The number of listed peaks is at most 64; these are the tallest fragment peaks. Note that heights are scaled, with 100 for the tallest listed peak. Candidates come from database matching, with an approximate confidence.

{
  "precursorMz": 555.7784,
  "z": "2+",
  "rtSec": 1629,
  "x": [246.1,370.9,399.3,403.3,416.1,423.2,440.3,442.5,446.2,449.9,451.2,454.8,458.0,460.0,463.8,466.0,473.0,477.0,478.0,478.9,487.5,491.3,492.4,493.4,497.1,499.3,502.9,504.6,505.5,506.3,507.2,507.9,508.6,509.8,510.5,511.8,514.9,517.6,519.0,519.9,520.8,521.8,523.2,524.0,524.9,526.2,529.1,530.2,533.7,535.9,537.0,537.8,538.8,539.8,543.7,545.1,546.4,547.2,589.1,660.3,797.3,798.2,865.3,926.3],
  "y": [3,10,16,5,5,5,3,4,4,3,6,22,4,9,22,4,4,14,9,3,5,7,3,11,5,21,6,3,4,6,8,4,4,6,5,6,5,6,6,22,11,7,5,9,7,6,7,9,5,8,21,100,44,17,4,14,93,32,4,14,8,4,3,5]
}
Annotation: y_2 = 246.1, y_4 = 416.1, y_5 = 545.1, y_6 = 660.3, y_7 = 797.3, y_8 = 926.3, y_8(2+) = 463.8, y_9(2+) = 499.3, b_4 = 451.2, b_8 = 865.3, y_8-H2O(2+) = 454.8, a_4 = 423.2, y_7(2+) or y_4-NH3 = 399.3, p-H2O(2+) = 546.4, y_7 iso1 = 798.2
Plausible peptides:
1. LAEHDEAVAR | secure, 99%
Mods: none
Molecular formula: C46H75N15O17
Error: -3.9 ppm
Matched intensity: 33%
Precursor neutral mass: 1109.542 Da

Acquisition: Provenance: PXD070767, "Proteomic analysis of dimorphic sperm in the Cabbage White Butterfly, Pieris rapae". The sample was taken from Pieris rapae rapae. Enzymatic digestion was performed using trypsin. Acquired on Orbitrap Fusion Lumos with CID. Fragment masses are of low resolution, good to about 0.5 m/z.